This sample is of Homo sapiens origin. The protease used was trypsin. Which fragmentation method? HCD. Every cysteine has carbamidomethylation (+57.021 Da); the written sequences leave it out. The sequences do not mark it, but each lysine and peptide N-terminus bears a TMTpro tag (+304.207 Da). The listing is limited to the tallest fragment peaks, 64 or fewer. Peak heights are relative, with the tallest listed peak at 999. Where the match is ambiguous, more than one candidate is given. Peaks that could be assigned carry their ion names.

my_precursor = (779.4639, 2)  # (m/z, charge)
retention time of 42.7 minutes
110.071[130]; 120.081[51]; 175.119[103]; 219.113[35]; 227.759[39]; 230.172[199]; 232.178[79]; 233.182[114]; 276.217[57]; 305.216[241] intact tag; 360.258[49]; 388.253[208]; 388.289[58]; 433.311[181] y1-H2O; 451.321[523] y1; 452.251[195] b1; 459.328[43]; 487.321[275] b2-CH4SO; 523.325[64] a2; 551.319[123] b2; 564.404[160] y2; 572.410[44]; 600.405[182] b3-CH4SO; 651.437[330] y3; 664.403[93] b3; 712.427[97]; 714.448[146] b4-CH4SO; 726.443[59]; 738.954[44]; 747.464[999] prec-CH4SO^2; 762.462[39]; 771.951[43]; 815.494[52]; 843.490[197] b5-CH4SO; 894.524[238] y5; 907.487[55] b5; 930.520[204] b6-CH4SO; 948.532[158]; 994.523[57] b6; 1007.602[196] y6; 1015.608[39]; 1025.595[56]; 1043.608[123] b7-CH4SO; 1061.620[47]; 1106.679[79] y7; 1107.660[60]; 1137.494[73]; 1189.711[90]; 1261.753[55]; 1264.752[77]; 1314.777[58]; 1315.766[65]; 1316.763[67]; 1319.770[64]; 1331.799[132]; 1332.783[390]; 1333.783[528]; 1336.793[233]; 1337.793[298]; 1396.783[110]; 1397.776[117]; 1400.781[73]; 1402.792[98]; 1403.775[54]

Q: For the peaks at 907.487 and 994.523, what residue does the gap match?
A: The step is 87.036; serine (S) has residue mass 87.032 and matches it.

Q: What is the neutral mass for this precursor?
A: It comes to 1556.913 Da, via (m/z − 1.00728) × 2.

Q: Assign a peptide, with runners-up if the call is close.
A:
- M[Oxidation]VLNESLK (prob. 99%)

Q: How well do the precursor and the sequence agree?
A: Theoretical m/z = 779.4619, thus error = +2.5 ppm.

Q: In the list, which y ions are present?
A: y1, y2, y3, y5, y6 and y7.

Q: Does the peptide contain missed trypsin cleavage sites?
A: No, none.

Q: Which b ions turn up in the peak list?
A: b1, b2, b3, b5 and b6.